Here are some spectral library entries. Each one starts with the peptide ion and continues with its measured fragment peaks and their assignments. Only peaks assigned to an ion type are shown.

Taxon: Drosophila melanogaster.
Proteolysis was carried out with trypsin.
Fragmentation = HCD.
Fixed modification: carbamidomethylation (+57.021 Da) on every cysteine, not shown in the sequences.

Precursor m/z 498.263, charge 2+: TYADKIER
136.076 22 Y immonium
175.120 17 y1
237.124 100 a2
244.130 20 int. DK
247.109 12 b2-H2O
265.119 23 b2
304.162 4 y2
366.208 7 y6^2
417.247 10 y3
447.740 8 y7^2
545.343 26 y4
660.370 24 y5
731.408 75 y6
894.471 6 y7
Assignment confidence: very high

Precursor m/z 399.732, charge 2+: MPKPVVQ
101.072 7 Q immonium
104.054 100 M immonium
130.051 59 y1-NH3
147.077 75 y1
169.134 10 int. PV-CO
197.129 18 int. PV
226.156 22 int. PK
246.146 27 y2
296.198 28 int. PVV
334.212 11 y6^2
357.198 10 b3
422.278 10 int. PKPV
424.294 12 int. KPVV
442.268 58 y4
521.347 22 int. PKPVV
553.318 20 b5
570.363 16 y5
652.388 31 b6
667.417 63 y6
Assignment confidence: high

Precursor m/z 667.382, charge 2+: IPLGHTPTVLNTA
110.072 37 H immonium
173.093 57 y2-H2O
183.150 27 a2
191.103 64 y2
211.145 28 b2
287.136 52 y3-H2O
288.120 41 y3-NH3
506.273 22 int. PLGHT
619.359 61 b6
817.460 26 b8
898.517 47 b9-H2O
916.527 100 b9
1029.616 54 b10
1143.658 32 b11
Assignment confidence: very high

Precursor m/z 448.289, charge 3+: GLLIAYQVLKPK
101.072 12 Q immonium
129.103 57 y1-H2O
130.087 23 y1-NH3
136.076 39 Y immonium
143.119 100 a2
147.113 20 y1
171.114 68 b2
199.181 67 int. LL-CO
226.156 18 y2-H2O
227.176 26 int. LL
244.167 48 y2
284.198 33 b3
292.131 13 int. YQ
363.168 16 int. AYQ
372.263 15 y3
485.345 14 y4
584.415 30 y5
712.474 24 y6
875.538 16 y7
946.575 34 y8
Assignment confidence: very high